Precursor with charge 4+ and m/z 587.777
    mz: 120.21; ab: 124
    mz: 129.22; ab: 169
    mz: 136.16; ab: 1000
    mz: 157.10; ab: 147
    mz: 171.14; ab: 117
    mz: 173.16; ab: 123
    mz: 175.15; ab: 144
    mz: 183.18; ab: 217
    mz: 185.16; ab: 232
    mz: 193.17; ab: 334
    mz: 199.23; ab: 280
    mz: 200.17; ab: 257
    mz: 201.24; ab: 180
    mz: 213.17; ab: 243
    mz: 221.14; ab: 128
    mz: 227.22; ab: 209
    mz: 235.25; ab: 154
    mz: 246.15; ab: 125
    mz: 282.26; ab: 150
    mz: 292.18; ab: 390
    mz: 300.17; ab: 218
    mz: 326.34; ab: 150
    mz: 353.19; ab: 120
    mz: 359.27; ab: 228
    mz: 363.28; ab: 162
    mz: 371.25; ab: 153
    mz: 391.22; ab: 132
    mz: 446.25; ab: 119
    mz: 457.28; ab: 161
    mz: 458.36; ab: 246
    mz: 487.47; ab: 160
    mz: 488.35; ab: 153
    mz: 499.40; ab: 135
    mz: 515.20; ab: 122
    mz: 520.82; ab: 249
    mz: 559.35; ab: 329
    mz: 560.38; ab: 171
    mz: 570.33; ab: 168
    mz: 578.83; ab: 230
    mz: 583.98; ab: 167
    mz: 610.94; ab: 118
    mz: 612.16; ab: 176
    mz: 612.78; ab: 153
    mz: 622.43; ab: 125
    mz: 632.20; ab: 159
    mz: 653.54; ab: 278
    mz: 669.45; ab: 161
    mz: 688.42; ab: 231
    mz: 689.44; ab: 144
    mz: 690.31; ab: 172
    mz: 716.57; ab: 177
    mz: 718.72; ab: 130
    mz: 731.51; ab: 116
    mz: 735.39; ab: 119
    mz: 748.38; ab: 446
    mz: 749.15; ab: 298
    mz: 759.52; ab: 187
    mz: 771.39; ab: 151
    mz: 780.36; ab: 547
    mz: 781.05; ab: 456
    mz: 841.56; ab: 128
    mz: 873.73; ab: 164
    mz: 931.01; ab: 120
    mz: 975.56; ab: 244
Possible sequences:
1. AGYVPDSVPLEHHM[Oxidation]FGMM[Oxidation]LGK, probability 0.60
2. AGYVPDSVPLEHHMFGM[Oxidation]M[Oxidation]LGK, probability 0.20
3. AGYVPDSVPLEHHM[Oxidation]FGM[Oxidation]MLGK, probability 0.20
Interpreted peaks (best match):
* 120.21 = immonium F
* 129.22 = b2 or y1-H2O
* 136.16 = immonium Y
* 292.18 = b3
* 300.17 = y3-NH3
* 391.22 = b4
* 446.25 = y4-H2O
* 610.94 = y10++
* 690.31 = b7
* 771.39 = b8-H2O or y13-H2O++
* 780.36 = y13++
* 873.73 = y15++
* 931.01 = y16++

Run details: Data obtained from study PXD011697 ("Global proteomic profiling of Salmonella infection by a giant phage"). Origin (species): Salmonella phage SPN3US. Recorded for this sample: material: cells; medium: M9CA medium with glucose. The peptides come from proteins digested with trypsin. Note that the instrument was Orbitrap Fusion Lumos. Fragment m/z values are accurate only to about 0.5.